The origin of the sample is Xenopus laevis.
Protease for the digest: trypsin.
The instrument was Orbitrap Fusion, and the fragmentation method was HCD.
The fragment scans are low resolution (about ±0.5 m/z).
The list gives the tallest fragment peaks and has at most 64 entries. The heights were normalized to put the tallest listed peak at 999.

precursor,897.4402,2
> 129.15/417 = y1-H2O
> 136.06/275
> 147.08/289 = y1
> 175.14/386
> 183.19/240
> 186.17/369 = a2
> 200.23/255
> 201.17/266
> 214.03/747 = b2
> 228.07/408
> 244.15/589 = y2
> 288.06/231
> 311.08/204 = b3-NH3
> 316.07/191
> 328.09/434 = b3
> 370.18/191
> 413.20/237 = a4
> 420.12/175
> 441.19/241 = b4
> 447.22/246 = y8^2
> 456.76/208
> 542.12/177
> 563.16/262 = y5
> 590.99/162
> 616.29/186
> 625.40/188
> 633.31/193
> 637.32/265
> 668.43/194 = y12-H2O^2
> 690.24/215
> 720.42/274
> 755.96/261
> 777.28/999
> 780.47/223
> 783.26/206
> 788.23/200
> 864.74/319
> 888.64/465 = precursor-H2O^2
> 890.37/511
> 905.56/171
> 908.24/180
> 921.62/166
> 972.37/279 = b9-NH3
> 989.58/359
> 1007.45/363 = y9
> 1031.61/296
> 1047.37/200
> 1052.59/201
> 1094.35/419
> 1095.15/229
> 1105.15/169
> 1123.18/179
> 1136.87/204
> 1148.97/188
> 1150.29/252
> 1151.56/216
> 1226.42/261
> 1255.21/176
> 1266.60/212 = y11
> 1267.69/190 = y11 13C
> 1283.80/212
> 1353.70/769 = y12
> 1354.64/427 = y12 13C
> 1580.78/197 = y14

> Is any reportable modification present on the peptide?
No modification to report.

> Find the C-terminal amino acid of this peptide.
Lysine (K).

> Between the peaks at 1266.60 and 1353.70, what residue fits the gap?
A difference of 87.10 is observed; it matches serine (S), residue mass 87.03.

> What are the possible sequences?
NVNISMQDSELFTAPK (confidence 99%)